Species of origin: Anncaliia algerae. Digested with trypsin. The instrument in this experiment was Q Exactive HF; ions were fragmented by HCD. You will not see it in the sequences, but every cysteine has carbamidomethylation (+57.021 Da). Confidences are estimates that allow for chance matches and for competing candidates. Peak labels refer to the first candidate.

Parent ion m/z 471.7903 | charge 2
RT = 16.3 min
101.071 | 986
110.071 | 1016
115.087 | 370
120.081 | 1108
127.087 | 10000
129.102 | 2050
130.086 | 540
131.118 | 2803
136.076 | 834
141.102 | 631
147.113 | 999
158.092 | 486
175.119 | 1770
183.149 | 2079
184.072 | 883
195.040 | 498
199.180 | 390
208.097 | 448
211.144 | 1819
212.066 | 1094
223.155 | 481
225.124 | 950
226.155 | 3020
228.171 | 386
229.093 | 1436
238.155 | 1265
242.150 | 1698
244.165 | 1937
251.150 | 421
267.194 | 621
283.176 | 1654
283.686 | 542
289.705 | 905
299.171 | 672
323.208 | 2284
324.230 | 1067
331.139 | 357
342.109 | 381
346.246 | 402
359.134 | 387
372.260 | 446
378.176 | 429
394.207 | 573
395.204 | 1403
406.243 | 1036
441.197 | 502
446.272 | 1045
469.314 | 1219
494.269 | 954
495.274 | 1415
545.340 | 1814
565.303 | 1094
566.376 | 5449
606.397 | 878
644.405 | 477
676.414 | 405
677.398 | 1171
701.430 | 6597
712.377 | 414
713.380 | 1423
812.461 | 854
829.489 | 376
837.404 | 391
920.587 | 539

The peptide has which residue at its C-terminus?
R, arginine.

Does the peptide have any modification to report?
No, nothing to report.

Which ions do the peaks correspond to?
imm. Q (101.071); y1-NH3 (158.092); y1 (175.119); b2-NH3 (225.124); b2 (242.150); b3 (299.171); y8-H2O++ (406.243); y4 (446.272); y5 (545.340); y6 (644.405); y7 (701.430); y8-NH3 (812.461); y8 (829.489)

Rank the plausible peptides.
LQGVVTAVR (prob. 99%)

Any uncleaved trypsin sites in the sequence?
No missed sites.

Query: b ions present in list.
b2 and b3.

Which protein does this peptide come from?
Ribosomal protein L24 (H312_03322, A0A059EX28), residues 65 to 73.

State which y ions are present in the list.
y1, y4, y5, y6, y7 and y8.